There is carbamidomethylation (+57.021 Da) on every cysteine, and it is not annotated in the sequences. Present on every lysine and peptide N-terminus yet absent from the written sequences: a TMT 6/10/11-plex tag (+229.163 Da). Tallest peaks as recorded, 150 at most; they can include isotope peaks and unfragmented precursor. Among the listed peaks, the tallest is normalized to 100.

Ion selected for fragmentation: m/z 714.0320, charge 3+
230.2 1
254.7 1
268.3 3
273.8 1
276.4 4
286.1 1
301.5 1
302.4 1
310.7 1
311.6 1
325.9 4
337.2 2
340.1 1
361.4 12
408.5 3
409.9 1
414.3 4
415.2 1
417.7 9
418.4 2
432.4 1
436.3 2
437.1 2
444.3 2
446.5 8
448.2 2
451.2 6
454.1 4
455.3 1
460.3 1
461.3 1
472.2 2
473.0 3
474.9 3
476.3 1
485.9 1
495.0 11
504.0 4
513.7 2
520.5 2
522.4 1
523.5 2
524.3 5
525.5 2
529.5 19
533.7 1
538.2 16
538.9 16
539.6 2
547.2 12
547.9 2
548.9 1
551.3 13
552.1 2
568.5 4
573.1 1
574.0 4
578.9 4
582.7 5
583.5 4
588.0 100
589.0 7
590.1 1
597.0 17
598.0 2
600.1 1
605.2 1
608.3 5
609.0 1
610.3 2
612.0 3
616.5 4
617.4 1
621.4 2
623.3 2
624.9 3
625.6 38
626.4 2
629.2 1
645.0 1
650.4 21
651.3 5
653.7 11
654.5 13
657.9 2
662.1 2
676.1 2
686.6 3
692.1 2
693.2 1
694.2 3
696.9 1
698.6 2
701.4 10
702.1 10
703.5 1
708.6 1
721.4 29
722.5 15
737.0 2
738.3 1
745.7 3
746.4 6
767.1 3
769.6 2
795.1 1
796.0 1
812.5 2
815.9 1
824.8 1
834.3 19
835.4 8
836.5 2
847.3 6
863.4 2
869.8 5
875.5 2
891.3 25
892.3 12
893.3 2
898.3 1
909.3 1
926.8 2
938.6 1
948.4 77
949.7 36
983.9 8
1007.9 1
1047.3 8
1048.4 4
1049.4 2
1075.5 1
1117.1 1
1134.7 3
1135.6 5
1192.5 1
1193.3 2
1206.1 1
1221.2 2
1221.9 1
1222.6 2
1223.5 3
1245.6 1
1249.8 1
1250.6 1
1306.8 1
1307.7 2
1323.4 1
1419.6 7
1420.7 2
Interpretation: ALHVAPTSSVGGPECCLR, 99%
Elemental formula: C87[13C]4H151N26[15N]O28S2 | Matched intensity: 59% | Protein match: Autophagy-related protein 2 homolog A (Atg2a, Q6P4T0) | Location: 1540-1557 | Organism: Mus musculus
Labelled peaks:
* 361.4 = b5++
* 414.3 = b2
* 415.2 = b2 isotope
* 417.7 = y6++
* 524.3 = y9++
* 538.2 = b9-H2O++
* 547.2 = b9++
* 551.3 = b3
* 552.1 = b3 isotope
* 588.0 = b10-H2O++
* 597.0 = b10++
* 608.3 = y4
* 625.6 = b11++
* 650.4 = b4
* 651.3 = b4 isotope
* 653.7 = b12++
* 701.4 = y13-H2O++
* 721.4 = b5
* 722.5 = b5 isotope
* 745.7 = y14++
* 767.1 = b14++
* 834.3 = y6
* 835.4 = y6 isotope
* 891.3 = y7
* 892.3 = y7 isotope
* 926.8 = b16++
* 948.4 = y8
* 1047.3 = y9
* 1048.4 = y9 isotope
* 1419.6 = y13
* 1420.7 = y13 isotope

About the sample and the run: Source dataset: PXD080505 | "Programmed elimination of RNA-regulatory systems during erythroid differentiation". Species listed for the study: Homo sapiens and Mus musculus. Experimental condition: material: sorted blood reticulocytes; method: TMT multiplexed, SPS-MS3 with FAIMS; fraction: BPRP fraction 05. The digest was prepared with trypsin. Ion dissociation was performed by CID. Fragment tolerance: 0.5 m/z.